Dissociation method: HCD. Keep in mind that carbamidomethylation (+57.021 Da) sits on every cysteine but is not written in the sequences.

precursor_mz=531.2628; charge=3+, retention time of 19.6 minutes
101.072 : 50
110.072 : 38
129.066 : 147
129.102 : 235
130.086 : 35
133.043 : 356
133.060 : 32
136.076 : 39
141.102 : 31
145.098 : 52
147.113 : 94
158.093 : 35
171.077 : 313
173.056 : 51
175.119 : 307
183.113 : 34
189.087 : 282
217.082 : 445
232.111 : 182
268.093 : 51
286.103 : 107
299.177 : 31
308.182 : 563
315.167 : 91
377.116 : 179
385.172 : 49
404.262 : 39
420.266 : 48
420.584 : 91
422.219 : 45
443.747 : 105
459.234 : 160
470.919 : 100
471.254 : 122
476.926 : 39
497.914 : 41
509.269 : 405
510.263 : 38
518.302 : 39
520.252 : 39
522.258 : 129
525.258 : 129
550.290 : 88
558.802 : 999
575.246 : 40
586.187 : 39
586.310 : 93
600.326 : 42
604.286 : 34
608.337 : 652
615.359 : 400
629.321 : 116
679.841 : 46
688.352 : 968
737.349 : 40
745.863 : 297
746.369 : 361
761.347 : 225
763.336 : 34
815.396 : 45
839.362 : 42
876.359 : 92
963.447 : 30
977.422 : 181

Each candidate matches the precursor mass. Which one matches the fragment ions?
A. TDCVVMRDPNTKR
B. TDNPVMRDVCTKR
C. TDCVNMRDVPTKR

(A)
The number of matched b and y ions is 15 for A, 5 for B and 8 for C.

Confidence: very high
Matched peaks: 133.043 C(cam) immonium, 158.093 y1-NH3, 175.119 y1, 189.087 a2, 217.082 b2, 299.177 y5-H2O²⁺, 308.182 y5²⁺, 377.116 b3, 404.262 y3, 443.747 y7²⁺, 459.234 y11³⁺, 509.269 y8²⁺, 518.302 y4, 525.258 precursor-H2O³⁺, 550.290 y9-NH3²⁺, 558.802 y9²⁺, 575.246 b5, 608.337 y10²⁺, 615.359 y5, 679.841 y11-NH3²⁺, 688.352 y11²⁺, 737.349 y12-NH3²⁺, 745.863 y12²⁺, 746.369 y12²⁺+i, 977.422 b8